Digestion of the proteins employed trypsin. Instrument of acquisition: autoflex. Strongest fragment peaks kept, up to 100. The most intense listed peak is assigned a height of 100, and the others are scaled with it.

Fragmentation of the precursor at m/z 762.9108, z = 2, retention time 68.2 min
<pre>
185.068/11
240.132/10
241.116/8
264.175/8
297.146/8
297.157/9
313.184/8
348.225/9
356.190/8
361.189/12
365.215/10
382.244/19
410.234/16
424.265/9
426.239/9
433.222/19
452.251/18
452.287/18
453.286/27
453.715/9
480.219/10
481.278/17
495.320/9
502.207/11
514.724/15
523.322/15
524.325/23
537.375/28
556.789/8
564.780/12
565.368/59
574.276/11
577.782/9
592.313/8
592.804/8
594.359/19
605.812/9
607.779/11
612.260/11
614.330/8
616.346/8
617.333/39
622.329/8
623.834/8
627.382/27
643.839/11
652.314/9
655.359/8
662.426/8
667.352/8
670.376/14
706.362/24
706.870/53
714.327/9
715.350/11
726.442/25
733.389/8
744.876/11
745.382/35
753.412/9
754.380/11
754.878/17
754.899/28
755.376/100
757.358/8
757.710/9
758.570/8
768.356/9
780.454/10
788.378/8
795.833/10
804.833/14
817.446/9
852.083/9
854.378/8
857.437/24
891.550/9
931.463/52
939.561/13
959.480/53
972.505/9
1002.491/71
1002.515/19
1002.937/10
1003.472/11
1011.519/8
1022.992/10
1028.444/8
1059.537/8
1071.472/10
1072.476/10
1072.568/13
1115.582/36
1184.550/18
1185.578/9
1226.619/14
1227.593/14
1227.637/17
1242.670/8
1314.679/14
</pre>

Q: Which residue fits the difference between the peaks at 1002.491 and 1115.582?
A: Here the gap is 113.091, a match for leucine or isoleucine (L/I) with its residue mass of 113.084.

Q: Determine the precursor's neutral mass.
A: 1523.807 Da, which is the difference m/z − 1.00728 multiplied by 2.

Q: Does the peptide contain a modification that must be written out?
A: None to report.

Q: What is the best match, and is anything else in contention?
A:
1) LPAQLAWEALEQR | 99%

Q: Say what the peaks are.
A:
ion	m/z
b3-H2O	264.18
int. PAQ	297.16
int. AQL	313.18
a4	382.24
b4	410.23
int. PAQLA	481.28
b5	523.32
b6	594.36
y5	616.35
y10²⁺	622.33
int. PAQLAW	667.35
y12²⁺	706.36
y6	745.38
b7	780.45
y7	931.46
y8	1002.49
y9	1115.58
y10-NH3	1226.62
y11	1314.68

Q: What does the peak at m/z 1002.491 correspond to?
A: The signal at m/z 1002.491 is annotated y8: the last 8 residues (AWEALEQR), charge 1+.

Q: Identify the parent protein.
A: Protein unc-13 homolog D (UNC13D, Q70J99), residues 715 to 727.